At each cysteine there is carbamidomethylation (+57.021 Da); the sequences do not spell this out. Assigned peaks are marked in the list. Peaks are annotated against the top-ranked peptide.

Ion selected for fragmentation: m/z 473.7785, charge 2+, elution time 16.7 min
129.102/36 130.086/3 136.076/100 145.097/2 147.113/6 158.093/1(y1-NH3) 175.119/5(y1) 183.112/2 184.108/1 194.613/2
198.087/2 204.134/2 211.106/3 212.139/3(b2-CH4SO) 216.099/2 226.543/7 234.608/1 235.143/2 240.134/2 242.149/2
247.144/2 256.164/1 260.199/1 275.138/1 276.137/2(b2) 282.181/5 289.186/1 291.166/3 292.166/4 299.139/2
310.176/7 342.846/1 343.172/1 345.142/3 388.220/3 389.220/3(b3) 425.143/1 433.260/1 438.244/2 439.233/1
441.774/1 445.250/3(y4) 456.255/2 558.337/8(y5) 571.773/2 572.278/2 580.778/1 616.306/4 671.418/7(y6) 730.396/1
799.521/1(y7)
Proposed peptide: M(ox)KIIVNGR
Confidence: very likely
Modified residues: oxidation on M1; Chemical formula: C40H75N13O11S; Calculated mass: 945.5430 Da; Error: -0.6 ppm; Cleavages seen: 5 of 7; Measured neutral mass: 945.542 Da; Residues the ladder does not order: V5-G7

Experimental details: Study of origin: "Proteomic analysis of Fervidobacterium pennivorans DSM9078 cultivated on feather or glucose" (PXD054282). Origin (species): Fervidobacterium pennivorans DSM 9078. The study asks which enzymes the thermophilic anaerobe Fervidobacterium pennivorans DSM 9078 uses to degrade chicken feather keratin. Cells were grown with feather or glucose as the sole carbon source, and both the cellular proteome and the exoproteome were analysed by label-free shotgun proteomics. The sample: strain: DSM 9078; genome: CP003260. enzyme=trypsin. These spectra were measured on Orbitrap Exploris 480.